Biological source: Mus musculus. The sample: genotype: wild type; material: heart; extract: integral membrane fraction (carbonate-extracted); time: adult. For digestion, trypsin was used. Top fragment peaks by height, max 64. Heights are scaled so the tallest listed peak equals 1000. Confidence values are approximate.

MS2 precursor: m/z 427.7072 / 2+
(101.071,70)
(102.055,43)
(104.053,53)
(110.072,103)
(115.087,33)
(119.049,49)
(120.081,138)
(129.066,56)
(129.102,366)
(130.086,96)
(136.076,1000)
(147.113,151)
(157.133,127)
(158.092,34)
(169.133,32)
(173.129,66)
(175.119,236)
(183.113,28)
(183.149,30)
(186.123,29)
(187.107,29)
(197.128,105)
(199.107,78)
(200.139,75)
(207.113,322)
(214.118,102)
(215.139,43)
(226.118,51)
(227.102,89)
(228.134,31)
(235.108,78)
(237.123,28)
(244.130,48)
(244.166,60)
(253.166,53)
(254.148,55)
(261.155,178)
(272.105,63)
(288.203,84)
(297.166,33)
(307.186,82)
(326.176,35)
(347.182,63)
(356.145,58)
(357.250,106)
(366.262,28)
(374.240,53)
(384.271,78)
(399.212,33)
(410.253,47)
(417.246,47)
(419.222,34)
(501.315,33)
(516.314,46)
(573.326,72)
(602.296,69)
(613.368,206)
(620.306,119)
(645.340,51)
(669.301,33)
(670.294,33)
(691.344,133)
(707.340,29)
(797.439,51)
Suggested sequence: YAS[+27.9949]MINK
Probability: 85%
Modified residues: formylation on S3
Elemental formula: C37H59N9O12S
Theoretical neutral mass: 853.4004 Da
Mass error: -0.6 ppm
Backbone bonds with an ion: 5 of 6
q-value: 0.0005
Protein's organism: Mus musculus
Residues whose order the peaks leave open: S3-M4
Identified fragments: 147.113 -> y1, 261.155 -> y2, 374.240 -> y3, 620.306 -> y5, 691.344 -> y6, 235.108 -> b2, 129.102 -> y1-H2O, 130.086 -> y1-NH3, 244.130 -> y2-NH3, 602.296 -> y5-H2O, 207.113 -> a2, 104.053 -> imm M, 136.076 -> imm Y